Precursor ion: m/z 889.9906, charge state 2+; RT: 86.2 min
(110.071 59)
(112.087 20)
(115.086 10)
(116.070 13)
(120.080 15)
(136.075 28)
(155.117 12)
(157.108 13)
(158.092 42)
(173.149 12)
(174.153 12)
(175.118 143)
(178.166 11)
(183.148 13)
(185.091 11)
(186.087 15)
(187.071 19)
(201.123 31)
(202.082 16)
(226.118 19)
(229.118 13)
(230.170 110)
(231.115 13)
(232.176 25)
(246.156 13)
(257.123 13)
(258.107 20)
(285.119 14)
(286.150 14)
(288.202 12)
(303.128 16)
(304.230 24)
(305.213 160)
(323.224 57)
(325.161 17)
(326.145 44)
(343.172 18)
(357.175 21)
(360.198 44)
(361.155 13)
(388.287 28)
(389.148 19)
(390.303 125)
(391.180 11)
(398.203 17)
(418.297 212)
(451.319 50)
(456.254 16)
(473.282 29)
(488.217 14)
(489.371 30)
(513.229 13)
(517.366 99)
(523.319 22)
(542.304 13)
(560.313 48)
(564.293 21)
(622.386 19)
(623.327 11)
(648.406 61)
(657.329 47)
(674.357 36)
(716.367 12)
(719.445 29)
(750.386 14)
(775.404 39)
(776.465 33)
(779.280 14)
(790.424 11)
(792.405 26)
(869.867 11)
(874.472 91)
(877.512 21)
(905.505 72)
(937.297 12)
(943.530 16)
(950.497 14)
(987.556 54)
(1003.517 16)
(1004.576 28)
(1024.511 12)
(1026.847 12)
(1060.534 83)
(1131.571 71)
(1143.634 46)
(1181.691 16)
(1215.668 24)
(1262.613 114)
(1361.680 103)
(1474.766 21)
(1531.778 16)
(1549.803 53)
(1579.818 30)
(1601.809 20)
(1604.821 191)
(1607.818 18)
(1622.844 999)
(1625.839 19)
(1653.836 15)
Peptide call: (+304.21)-LVMAGEVTNSLGQR
Estimated probability: 99%
Modifications: a TMTpro tag on the N-terminus
Calculated mass: 1777.9681 Da
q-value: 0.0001
From protein: DNA (cytosine-5)-methyltransferase 1 (Dnmt1, P13864)
Position in protein: 1200-1213
Species: Mus musculus
Neutral mass: 1777.967 Da
Peaks accounted for:
b1+: 418.297
whole tag: 305.213
y1+: 175.118
a1+: 390.303
y12+: 1262.613
y13+: 1361.680
b2+: 517.366
y8+: 874.472
y10+: 1060.534
b6+: 905.505
y11+: 1131.571
b3+: 648.406
y5+: 560.313
y6-NH3+: 657.329
y3+: 360.198
y1-NH3+: 158.092
y7+: 775.404
y6+: 674.357
b5+: 776.465
a2+: 489.371
b4+: 719.445
y4+: 473.282
b7+: 1004.576
AGEV internal: 357.175
a6+: 877.512
R-NH3 immonium: 112.087
AGE internal: 258.107
MAGE internal: 389.148
y3-NH3+: 343.172
y9+: 1003.517
y4-NH3+: 456.254
TNS internal: 303.128
TNS-H2O internal: 285.119
y2-NH3+: 286.150
y5-H2O+: 542.304
y1-H2O+: 157.108

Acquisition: Origin (species): Mus musculus. Conditions of this sample: material: chondrocytes; extract: total protein (unenriched); fraction: 11. The protein sample was treated with trypsin for digestion. These spectra were measured on Orbitrap Fusion Lumos.